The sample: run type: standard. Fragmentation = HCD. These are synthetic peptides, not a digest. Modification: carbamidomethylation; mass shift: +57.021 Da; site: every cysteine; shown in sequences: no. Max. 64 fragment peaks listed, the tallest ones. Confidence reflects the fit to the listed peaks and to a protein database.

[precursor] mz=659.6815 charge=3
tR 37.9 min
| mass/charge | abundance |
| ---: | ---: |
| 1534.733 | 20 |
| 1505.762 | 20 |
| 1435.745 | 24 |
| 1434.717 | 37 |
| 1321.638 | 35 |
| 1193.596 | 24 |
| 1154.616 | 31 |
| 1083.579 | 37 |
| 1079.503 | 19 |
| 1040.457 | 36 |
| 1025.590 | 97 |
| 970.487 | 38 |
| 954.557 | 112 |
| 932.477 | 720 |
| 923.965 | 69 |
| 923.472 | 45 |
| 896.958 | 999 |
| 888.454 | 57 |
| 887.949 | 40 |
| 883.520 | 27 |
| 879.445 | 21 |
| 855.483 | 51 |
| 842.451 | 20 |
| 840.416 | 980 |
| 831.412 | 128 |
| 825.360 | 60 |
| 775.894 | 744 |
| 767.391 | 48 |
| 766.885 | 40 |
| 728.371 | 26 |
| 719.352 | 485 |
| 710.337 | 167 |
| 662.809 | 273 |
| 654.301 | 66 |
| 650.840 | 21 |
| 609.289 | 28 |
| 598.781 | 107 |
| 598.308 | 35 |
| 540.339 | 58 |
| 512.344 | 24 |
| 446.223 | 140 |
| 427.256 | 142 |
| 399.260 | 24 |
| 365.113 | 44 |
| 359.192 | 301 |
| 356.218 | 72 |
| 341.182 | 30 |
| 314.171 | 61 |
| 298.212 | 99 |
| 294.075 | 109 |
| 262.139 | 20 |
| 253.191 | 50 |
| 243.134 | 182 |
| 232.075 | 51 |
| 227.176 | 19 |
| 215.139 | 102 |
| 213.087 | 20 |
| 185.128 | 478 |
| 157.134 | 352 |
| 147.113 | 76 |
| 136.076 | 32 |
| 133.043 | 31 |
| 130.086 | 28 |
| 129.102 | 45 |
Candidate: IAIELLQRSQDTYSPDK
How sure: high, 99%
Other contenders: n/a
Modified residues: none; Theoretical neutral mass: 1976.0215 Da
Annotation:
129.10	y(1)-H2O
130.09	y(1)-NH3
136.08	Y immonium
147.11	y(1)
157.13	a(2)
185.13	b(2)
213.09	int(PD)
215.14	int(IE-CO)
227.18	int(LL)
243.13	int(IE)
262.14	y(2)
298.21	b(3)
314.17	int(AIE)
341.18	y(3)-H2O
356.22	int(IEL)
359.19	y(3)
399.26	a(4)
427.26	b(4)
446.22	y(4)
512.34	a(5)
540.34	b(5)
598.31	y(15)^3
598.78	y(10)^2
609.29	y(5)
654.30	y(11)-NH3^2
662.81	y(11)^2
710.34	y(6)
719.35	y(12)^2
766.89	y(13)-H2O^2
767.39	y(13)-H2O^2 iso1
775.89	y(13)^2
825.36	y(7)
831.41	y(14)-H2O^2
840.42	y(14)^2
887.95	y(15)-H2O^2
888.45	y(15)-H2O^2 iso1
896.96	y(15)^2
923.47	y(16)-H2O^2
923.97	y(16)-NH3^2
932.48	y(16)^2
1040.46	y(9)